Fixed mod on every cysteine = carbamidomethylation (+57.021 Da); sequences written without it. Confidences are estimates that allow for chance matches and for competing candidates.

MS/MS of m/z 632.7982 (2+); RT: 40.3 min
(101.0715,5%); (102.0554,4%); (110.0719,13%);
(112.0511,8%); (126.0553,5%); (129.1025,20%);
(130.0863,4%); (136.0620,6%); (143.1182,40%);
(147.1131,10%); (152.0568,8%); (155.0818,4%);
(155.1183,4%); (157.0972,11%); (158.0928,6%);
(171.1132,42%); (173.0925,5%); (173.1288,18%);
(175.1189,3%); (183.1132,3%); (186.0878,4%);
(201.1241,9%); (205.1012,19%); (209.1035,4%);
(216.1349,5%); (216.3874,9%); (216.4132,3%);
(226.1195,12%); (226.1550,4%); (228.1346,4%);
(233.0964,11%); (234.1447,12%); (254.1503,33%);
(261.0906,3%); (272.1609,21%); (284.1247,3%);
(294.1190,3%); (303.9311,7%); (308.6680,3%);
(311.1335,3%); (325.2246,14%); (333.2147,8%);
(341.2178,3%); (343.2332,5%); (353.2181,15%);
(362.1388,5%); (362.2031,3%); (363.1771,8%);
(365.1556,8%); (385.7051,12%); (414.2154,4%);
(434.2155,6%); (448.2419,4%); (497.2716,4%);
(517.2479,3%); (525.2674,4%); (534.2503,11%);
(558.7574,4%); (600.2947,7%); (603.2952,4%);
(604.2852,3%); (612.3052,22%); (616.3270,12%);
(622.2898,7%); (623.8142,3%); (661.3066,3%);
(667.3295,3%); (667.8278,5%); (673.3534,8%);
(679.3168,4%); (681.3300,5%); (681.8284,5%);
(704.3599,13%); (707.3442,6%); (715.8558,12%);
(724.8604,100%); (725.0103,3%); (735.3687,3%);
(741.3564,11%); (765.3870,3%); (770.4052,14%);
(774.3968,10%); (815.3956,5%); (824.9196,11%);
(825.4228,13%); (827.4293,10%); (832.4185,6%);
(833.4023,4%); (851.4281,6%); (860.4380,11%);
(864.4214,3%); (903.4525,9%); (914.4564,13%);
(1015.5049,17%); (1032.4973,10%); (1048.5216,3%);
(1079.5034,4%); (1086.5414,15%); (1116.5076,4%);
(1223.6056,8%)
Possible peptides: {"TMEAQAVGDASGK": "90%"}
Mods: none
Formula: C50H85N15O21S
Error: +4.2 ppm
Intensity explained: 15%
Bond coverage: 7 of 12
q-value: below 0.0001
Species: Mus musculus
Stretches of unproven order: T1-M2, A6-V7, G8-D9, A10-G12
Annotated peaks: 101.0715: imm(Q), 102.0554: imm(E), 129.1025: y(1)-H2O, 130.0863: y(1)-NH3, 147.1131: y(1), 205.1012: a(2), 233.0964: b(2), 362.1388: b(3), 362.2031: y(4), 534.2503: y(6), 704.3599: y(8), 815.3956: y(9)-NH3, 832.4185: y(9), 903.4525: y(10), 1032.4973: y(11)

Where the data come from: Origin (species): Mus musculus. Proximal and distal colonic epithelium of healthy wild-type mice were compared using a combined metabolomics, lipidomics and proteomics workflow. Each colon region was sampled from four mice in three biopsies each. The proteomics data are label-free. Conditions of this sample: genotype: wild type; health: healthy. The proteins underwent trypsin digestion. Acquisition: HCD on Q Exactive HF-X.